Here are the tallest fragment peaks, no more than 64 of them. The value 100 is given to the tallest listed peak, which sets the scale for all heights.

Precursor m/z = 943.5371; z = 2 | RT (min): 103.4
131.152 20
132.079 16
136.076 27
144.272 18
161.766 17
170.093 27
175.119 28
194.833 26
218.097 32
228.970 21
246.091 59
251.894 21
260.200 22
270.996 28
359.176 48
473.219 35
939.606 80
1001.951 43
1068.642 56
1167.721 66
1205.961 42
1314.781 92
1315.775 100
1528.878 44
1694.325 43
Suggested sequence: NMINVFVEPIVQLITR - 0.99
PTMs: none
Formula: C86H144N22O23S
Calculated monoisotopic mass: 1885.0495 Da
Error: +5.4 ppm
Bond coverage: 8 of 15
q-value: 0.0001
Measured neutral mass: 1885.060 Da
Order not fixed by the main ion series: N1-M2, P9-T15
Peaks accounted for:
131.152 20 unassigned
132.079 16 unassigned
136.076 27 unassigned
144.272 18 unassigned
161.766 17 unassigned
170.093 27 unassigned
175.119 28 y1
194.833 26 unassigned
218.097 32 a2
228.970 21 unassigned
246.091 59 b2
251.894 21 unassigned
260.200 22 unassigned
270.996 28 unassigned
359.176 48 b3
473.219 35 b4
939.606 80 y8
1001.951 43 unassigned
1068.642 56 y9
1167.721 66 y10
1205.961 42 unassigned
1314.781 92 y11
1315.775 100 y11 isotope
1528.878 44 unassigned
1694.325 43 unassigned

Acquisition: Digested with trypsin. Method used for fragmentation: HCD.